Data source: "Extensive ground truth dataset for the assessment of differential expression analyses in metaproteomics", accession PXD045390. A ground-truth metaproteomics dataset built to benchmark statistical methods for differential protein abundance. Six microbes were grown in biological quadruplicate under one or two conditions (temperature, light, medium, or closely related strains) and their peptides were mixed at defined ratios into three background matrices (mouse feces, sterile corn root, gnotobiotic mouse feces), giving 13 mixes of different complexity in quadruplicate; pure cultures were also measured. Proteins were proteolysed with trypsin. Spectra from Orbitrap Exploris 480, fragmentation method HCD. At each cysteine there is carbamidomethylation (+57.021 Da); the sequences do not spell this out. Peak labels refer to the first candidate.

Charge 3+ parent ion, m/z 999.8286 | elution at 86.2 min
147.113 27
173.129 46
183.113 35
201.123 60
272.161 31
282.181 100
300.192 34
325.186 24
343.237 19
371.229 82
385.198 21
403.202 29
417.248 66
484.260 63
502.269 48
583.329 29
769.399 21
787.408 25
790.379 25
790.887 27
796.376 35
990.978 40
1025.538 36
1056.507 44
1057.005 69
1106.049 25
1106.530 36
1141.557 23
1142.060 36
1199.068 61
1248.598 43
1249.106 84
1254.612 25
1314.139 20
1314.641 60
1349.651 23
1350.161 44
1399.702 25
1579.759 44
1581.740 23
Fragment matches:
147.113 → y1 +K
417.248 → y4 +NGV
796.376 → y7 +TYD
1025.538 → y9 +TK
1254.612 → y11 +ND
1579.759 → y14 +PEV
790.379 → y14^2
990.978 → y18^2
1056.507 → y19^2 +M
1106.049 → y20^2 +V
1141.557 → y21^2 +A
1199.068 → y22^2 +D
1248.598 → y23^2 +V
1314.139 → y24^2 +M
1349.651 → y25^2 +A
201.123 → b2 +VT
300.192 → b3 +V
371.229 → b4 +A
502.269 → b5 +M
787.408 → b8 +VDA
183.113 → b2-H2O
282.181 → b3-H2O
484.260 → b5-H2O
583.329 → b6-H2O
769.399 → b8-H2O
173.129 → a2
343.237 → a4
272.161 → internal TVA
403.202 → internal TVAM
790.887 → y14^2 isotope
1057.005 → y19^2 isotope
1142.060 → y21^2 isotope
1249.106 → y23^2 isotope
1314.641 → y24^2 isotope
1350.161 → y25^2 isotope
Putative peptide: VTVAMVDAVMSGKEPEVNDTKTYDNGVK (confidence 99%)
Elemental formula: C127H209N33O46S2 | Mass error: +5.6 ppm | Matched intensity: 92% | Bond coverage: 15 of 27 | Measured neutral mass: 2996.464 Da